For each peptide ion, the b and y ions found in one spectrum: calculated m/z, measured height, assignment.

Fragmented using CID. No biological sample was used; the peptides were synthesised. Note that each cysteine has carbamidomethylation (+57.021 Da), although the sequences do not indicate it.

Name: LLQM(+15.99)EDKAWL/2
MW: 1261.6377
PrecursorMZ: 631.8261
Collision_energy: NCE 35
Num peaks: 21
227.175 1 b2
318.181 7 y2
355.234 2 b3
381.195 1 y6++
389.218 1 y3
437.721 1 b7++
473.239 4 b8++
502.269 3 b4
517.313 1 y4
518.742 16 y8++
566.279 100 b9++
575.284 4 y9++
631.312 1 b5
746.339 3 b6
761.383 3 y6
874.434 5 b7
908.418 4 y7
945.471 34 b8
1036.477 2 y8
1131.550 5 b9
1149.561 1 y9

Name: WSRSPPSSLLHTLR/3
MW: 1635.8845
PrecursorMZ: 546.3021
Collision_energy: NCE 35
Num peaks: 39
175.119 6 y1
195.129 1 y3++
215.614 2 b3++
259.130 1 b4++
263.658 19 y4++
274.119 1 b2
288.203 6 y2
320.200 11 y5++
356.182 6 b6++
376.742 5 y6++
389.251 31 y3
399.698 7 b7++
420.259 12 y7++
430.220 4 b3
443.214 11 b8++
463.775 4 y8++
499.756 26 b9++
512.301 6 y9++
517.252 9 b4
526.310 100 y4
556.298 8 b10++
560.827 4 y10++
604.343 5 y11++
614.305 3 b5
624.828 17 b11++
639.394 47 y5
675.352 8 b12++
682.394 4 y12++
711.357 2 b6
731.894 4 b13++
752.478 7 y6
798.389 7 b7
839.510 5 y7
885.421 13 b8
926.542 4 y8
998.505 20 b9
1023.595 1 y9
1111.589 14 b10
1120.647 1 y10

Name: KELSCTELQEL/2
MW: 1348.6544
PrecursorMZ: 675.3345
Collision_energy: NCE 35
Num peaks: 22
258.145 3 b2
261.145 8 y2
371.229 22 b3
389.203 8 y3
424.695 1 b7++
458.261 7 b4
481.237 1 b8++
502.287 11 y4
545.266 16 b9++
609.787 100 b10++
618.292 13 b5
631.330 4 y5
719.339 10 b6
732.377 7 y6
848.382 27 b7
892.408 7 y7
961.466 38 b8
979.440 11 y8
1089.525 60 b9
1092.524 2 y9
1218.567 4 b10
1221.567 1 y10

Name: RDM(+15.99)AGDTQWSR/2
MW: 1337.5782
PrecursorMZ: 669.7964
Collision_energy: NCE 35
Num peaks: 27
262.151 1 y2
272.135 12 b2
274.118 1 b5++
331.632 1 b6++
339.172 1 y5++
382.156 1 b7++
396.685 1 y6++
419.171 1 b3
446.185 1 b8++
448.230 2 y3
490.208 1 b4
534.232 1 y9++
539.225 1 b9++
547.229 1 b5
576.289 2 y4
591.746 1 y10++
662.256 70 b6
677.337 100 y5
763.304 2 b7
792.363 1 y6
849.385 3 y7
891.362 8 b8
920.422 4 y8
1067.458 8 y9
1077.442 5 b9
1164.474 4 b10
1182.484 4 y10

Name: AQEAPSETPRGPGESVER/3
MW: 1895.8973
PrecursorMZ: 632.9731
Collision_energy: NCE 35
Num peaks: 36
200.103 7 b2
202.119 1 y3++
304.162 1 y2
310.156 1 y5++
329.146 6 b3
338.667 1 y6++
387.193 1 y7++
400.183 9 b4
403.230 1 y3
415.704 1 y8++
490.262 1 y4
493.754 1 y9++
497.235 1 b5
534.259 1 b10++
542.281 2 y10++
562.770 1 b11++
584.267 1 b6
592.805 5 y11++
611.297 1 b12++
619.305 1 y5
657.326 1 y12++
676.326 1 y6
700.842 2 y13++
704.329 1 b14++
713.310 1 b7
749.368 83 y14++
773.379 1 y7
784.887 37 y15++
797.379 1 b16++
814.358 1 b8
830.400 1 y8
849.408 100 y16++
913.437 1 y17++
986.501 1 y9
1067.512 1 b10
1184.602 1 y11

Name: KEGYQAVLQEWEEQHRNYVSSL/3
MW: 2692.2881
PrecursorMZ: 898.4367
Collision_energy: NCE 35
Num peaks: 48
258.145 1 b2
306.166 1 y3
315.166 1 b3
339.166 1 b6++
405.234 2 y4
445.243 1 b8++
478.230 4 b4
488.254 2 y8++
552.283 2 y9++
568.298 3 y5
606.288 4 b5
616.805 2 y10++
666.833 4 b11++
677.325 7 b6
681.326 6 y11++
682.341 6 y6
731.354 5 b12++
774.365 19 y12++
776.394 26 b7
838.442 30 y7
889.478 30 b8
928.434 15 b15++
959.458 23 y15++
975.501 22 y8
1006.485 14 b16++
1008.992 10 y16++
1017.536 5 b9
1044.511 25 y17++
1063.506 18 b17++
1103.559 4 y9
1108.540 19 y18++
1145.038 19 b18++
1146.579 19 b10
1190.072 2 y19++
1194.572 30 b19++
1218.583 65 y20++
1232.602 9 y10
1238.088 6 b20++
1281.604 1 b21++
1283.104 100 y21++
1332.658 2 b11
1361.644 4 y11
1461.701 4 b12
1547.724 4 y12
1590.743 4 b13
1676.766 2 y13
1718.802 1 b14
1917.909 1 y15

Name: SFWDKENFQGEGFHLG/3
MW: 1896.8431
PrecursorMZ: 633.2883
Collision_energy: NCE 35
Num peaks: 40
189.123 1 y2
235.108 10 b2
237.129 1 y4++
326.182 3 y3
330.161 1 y6++
397.179 1 b6++
421.187 3 b3
422.701 4 y8++
454.201 1 b7++
473.251 2 y4
496.235 8 y9++
527.735 6 b8++
530.272 13 y5
536.214 7 b4
553.257 1 y10++
591.764 15 b9++
617.778 2 y11++
620.275 5 b10++
659.315 4 y6
664.309 1 b5
681.826 2 y12++
684.796 6 b11++
713.307 2 b12++
716.336 35 y7
739.339 15 y13++
786.841 3 b13++
793.352 1 b6
832.379 100 y14++
844.395 7 y8
855.371 2 b14++
905.913 1 y15++
907.394 3 b7
911.913 1 b15++
991.463 5 y9
1054.463 3 b8
1105.506 1 y10
1182.521 1 b9
1239.543 1 b10
1368.585 1 b11
1425.607 1 b12

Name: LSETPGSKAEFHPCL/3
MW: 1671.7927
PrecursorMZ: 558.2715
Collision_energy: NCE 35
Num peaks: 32
201.123 9 b2
292.133 1 y2
330.166 1 b3
337.160 1 y5++
389.185 12 y3
400.711 1 b8++
431.214 7 b4
436.230 1 b9++
437.200 1 y7++
500.751 1 b10++
501.247 2 y8++
528.266 1 b5
544.763 1 y9++
574.285 1 b11++
585.288 1 b6
621.800 24 y11++
642.815 10 b12++
672.320 26 b7
672.324 26 y12++
673.313 8 y5
691.341 1 b13++
736.846 100 y13++
771.356 15 b14++
780.362 68 y14++
800.415 1 b8
802.355 1 y6
871.452 1 b9
873.392 1 y7
1000.495 1 b10
1001.487 1 y8
1088.519 1 y9
1147.563 1 b11

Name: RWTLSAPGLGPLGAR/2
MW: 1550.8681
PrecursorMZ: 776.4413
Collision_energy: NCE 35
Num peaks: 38
246.156 3 y2
303.178 4 y3
342.214 1 y7++
343.188 6 b2
416.262 4 y4
419.251 3 y9++
435.235 4 b8++
444.235 6 b3
491.777 3 b9++
498.285 5 y11++
513.314 18 y5
520.288 6 b10++
557.319 14 b4
568.814 12 b11++
570.336 18 y6
605.351 4 y13++
625.356 12 b12++
644.352 27 b5
653.867 13 b13++
683.420 9 y7
689.385 14 b14++
698.391 23 y14++
715.389 69 b6
740.441 29 y8
812.441 8 b7
837.494 100 y9
869.463 18 b8
908.531 34 y10
982.547 45 b9
995.563 40 y11
1039.568 56 b10
1108.647 28 y12
1136.621 3 b11
1209.695 49 y13
1249.705 21 b12
1306.727 10 b13
1377.764 38 b14
1395.774 89 y14

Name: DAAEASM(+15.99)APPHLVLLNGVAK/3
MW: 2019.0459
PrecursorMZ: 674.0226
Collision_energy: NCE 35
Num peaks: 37
218.150 1 y2
258.108 3 b3
301.187 1 y6++
317.218 1 y3
374.240 1 y4
387.151 3 b4
407.263 1 y8++
458.188 4 b5
488.283 1 y5
532.335 1 y10++
545.220 3 b6
547.732 1 b11++
580.861 2 y11++
601.367 2 y6
604.274 1 b12++
629.388 100 y12++
653.808 5 b13++
664.906 31 y13++
692.256 5 b7
710.350 1 b14++
714.451 2 y7
738.424 5 y14++
763.293 29 b8
766.893 1 b15++
781.940 22 y15++
817.458 28 y16++
823.914 1 b16++
860.345 1 b9
881.980 18 y17++
901.959 1 b18++
917.498 7 y18++
926.603 1 y9
1063.662 1 y10
1094.457 1 b11
1160.715 1 y11
1257.768 1 y12
1306.610 1 b13

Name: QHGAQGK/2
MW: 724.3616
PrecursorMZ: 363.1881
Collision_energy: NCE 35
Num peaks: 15
147.113 15 y1
202.119 1 y4++
204.134 11 y2
230.629 1 y5++
266.125 20 b2
290.135 5 b6++
299.159 20 y6++
323.146 4 b3
332.193 9 y3
394.183 1 b4
403.230 7 y4
460.251 100 y5
522.242 1 b5
579.263 7 b6
597.310 4 y6

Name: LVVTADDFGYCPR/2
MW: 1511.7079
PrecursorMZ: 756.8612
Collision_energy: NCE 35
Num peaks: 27
213.160 1 b2
272.172 18 y2
312.228 7 b3
400.181 1 y6++
413.276 6 b4
432.202 71 y3
484.313 9 b5
515.208 1 y8++
550.727 3 y9++
595.266 19 y4
599.340 8 b6
601.251 7 y10++
650.785 68 y11++
652.287 53 y5
700.319 5 y12++
714.367 100 b7
799.356 27 y6
861.435 17 b8
914.383 18 y7
918.457 12 b9
1029.409 62 y8
1081.520 36 b10
1100.447 34 y9
1201.494 47 y10
1241.551 21 b11
1300.563 21 y11
1338.604 1 b12

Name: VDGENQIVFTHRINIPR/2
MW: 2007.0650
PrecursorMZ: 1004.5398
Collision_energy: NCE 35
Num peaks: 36
385.256 1 y3
401.167 1 b4
499.299 1 y4
515.210 1 b5
577.333 1 y9++
612.383 4 y5
643.268 1 b6
683.409 1 y11++
698.852 1 b12++
747.439 1 y12++
755.394 1 b13++
756.352 1 b7
768.484 2 y6
804.460 12 y13++
812.416 4 b14++
855.421 1 b8
868.958 4 b15++
868.981 4 y14++
897.492 100 y15++
905.543 2 y7
917.484 1 b16++
955.006 1 y16++
1006.590 1 y8
1103.537 1 b10
1153.659 1 y9
1240.596 1 b11
1252.727 1 y10
1365.811 1 y11
1396.697 1 b12
1493.870 1 y12
1509.781 1 b13
1607.913 1 y13
1623.824 1 b14
1736.908 3 b15
1736.955 3 y14
1833.961 1 b16